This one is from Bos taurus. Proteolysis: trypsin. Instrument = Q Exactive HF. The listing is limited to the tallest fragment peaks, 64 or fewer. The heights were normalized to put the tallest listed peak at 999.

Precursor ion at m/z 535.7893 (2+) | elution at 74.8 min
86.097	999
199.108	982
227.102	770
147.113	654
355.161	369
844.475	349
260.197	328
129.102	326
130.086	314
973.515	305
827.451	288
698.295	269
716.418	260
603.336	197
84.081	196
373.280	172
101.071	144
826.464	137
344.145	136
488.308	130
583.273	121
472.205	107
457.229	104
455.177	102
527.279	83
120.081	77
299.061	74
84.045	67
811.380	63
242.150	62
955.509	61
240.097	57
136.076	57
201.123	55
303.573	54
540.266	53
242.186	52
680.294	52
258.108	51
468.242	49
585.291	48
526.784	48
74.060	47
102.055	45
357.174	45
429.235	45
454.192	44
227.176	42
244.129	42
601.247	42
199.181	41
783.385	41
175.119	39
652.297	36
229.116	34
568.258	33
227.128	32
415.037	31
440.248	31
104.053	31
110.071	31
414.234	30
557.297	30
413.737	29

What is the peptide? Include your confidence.
PEQLDDILK [99%]

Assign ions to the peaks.
m/z 147.113: y1
m/z 260.197: y2
m/z 373.280: y3
m/z 488.308: y4
m/z 603.336: y5
m/z 716.418: y6
m/z 844.475: y7
m/z 973.515: y8
m/z 227.102: b2
m/z 355.161: b3
m/z 468.242: b4
m/z 583.273: b5
m/z 698.295: b6
m/z 811.380: b7
m/z 129.102: y1-H2O
m/z 130.086: y1-NH3
m/z 242.186: y2-H2O
m/z 826.464: y7-H2O
m/z 827.451: y7-NH3
m/z 413.737: y7-H2O 2+
m/z 414.234: y7-NH3 2+
m/z 955.509: y8-H2O
m/z 680.294: b6-H2O
m/z 199.108: a2
m/z 440.248: a4
m/z 783.385: a7
m/z 526.784: parent-H2O 2+
m/z 527.279: parent-NH3 2+
m/z 199.181: IL-CO internal
m/z 201.123: LD-CO internal
m/z 227.176: IL internal
m/z 229.116: LD internal
m/z 240.097: EQ-H2O internal
m/z 242.150: QL internal
m/z 258.108: EQ internal
m/z 344.145: LDD internal
m/z 357.174: QLD internal
m/z 457.229: LDDI internal
m/z 472.205: QLDD internal
m/z 84.045: Imm-E-H2O
m/z 84.081: Imm-K-NH3
m/z 86.097: Imm-L/I
m/z 101.071: Imm-Q
m/z 102.055: Imm-E

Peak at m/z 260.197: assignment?
m/z 260.197 is identified as y2, representing the last 2 residues (LK), charge 1+.

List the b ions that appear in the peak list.
b2, b3, b4, b5, b6 and b7.